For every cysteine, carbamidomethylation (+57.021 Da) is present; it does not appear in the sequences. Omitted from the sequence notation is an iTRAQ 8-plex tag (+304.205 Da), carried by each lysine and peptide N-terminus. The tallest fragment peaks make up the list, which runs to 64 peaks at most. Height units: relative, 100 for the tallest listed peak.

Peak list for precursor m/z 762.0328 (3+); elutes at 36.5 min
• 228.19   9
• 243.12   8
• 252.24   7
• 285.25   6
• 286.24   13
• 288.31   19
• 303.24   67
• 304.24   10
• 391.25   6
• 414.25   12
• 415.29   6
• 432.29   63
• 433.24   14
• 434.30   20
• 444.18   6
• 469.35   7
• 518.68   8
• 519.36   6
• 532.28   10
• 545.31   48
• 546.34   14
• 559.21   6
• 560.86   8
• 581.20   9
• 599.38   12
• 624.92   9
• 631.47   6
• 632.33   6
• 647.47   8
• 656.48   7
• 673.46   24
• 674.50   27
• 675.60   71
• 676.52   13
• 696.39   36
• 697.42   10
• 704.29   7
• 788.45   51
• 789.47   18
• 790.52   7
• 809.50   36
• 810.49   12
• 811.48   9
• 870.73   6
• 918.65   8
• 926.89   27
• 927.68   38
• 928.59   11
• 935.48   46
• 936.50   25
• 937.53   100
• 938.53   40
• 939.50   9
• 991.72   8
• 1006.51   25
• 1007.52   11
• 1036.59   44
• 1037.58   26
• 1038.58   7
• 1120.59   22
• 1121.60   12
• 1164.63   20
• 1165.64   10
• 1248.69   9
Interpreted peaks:
303.24 y2 +QR
432.29 y3 +E
545.31 y4 +L
673.46 y5 +Q
788.45 y6 +D
935.48 y7 +M(ox)
1006.51 y8 +A
1120.59 y9 +N
560.86 y9^2+
1248.69 y10 +Q
624.92 y10^2+
674.50 y11^2+ +V
434.30 b1 +E
696.39 b3 +M(ox)D
809.50 b4 +L
937.53 b5 +Q
469.35 b5^2+
1036.59 b6 +V
1164.63 b7 +Q
675.60 b9^2+ +NA
870.73 b12^2+ +M(ox)DQ
926.89 b13^2+ +L
991.72 b14^2+ +E
285.25 y2-18
286.24 y2-17
414.25 y3-18
656.48 y5-17
433.24 y3 M+1
546.34 y4 M+1
697.42 b3 M+1
789.47 y6 M+1
810.49 b4 M+1
936.50 y7 M+1
938.53 b5 M+1
1007.52 y8 M+1
1037.58 b6 M+1
1121.60 y9 M+1
1165.64 b7 M+1
First choice: EM(ox)DLQVQNAM(ox)DQLEQR [99%]
Modifications: oxidation on M2 and oxidation on M10 | Formula: C85[13C]7H154N27[15N]O35S2 | Monoisotopic mass: 2283.0778 Da | Mass error: -0.5 ppm | Explained intensity: 80% | Backbone bonds with an ion: 13 of 15 | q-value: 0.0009 | Source protein: Inhibitor of growth protein 3 (Ing3, Q498T3) | Observed mass: 2283.077 Da

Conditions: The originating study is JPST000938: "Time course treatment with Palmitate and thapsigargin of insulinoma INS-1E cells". The sample was prepared from Rattus rattus. Recorded for this sample: material: INS-1E insulinoma cells; strain: INS-1E. Peptides were produced with trypsin as the protease. Fragmentation was carried out by CID, with LTQ Orbitrap Velos as the instrument. Low-resolution MS/MS; allow 0.5 m/z on fragment masses.